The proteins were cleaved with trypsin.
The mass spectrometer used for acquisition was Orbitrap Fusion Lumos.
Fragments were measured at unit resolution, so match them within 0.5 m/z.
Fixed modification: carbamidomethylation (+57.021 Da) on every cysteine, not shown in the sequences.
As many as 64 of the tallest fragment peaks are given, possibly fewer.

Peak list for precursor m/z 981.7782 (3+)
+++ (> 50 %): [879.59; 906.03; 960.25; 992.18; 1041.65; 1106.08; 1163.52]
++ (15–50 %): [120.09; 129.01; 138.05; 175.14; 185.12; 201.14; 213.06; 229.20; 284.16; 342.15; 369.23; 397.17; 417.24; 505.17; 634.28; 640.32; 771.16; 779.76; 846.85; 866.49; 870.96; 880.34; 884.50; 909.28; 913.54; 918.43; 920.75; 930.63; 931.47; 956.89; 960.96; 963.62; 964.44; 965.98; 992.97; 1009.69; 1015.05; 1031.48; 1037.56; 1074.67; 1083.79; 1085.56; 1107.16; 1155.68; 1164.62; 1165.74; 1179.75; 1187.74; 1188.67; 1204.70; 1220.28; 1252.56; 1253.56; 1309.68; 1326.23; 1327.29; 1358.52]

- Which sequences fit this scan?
  EVPDEYEVGSFM(+15.99)EEVRQELEDLER (secure, 99%)

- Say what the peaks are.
  175.14 y1, 417.24 y3, 1031.48 y8, 846.85 y13++, 963.62 y15++, 992.18 y16++, 1041.65 y17++, 1106.08 y18++, 1309.68 y21++, 1358.52 y22++, 906.03 y22+++, 229.20 b2, 1252.56 b11, 956.89 b16++, 1085.56 b18++, 201.14 a2, 1187.74 y9 or y19++, 120.09 immonium F, 1253.56 b11 13C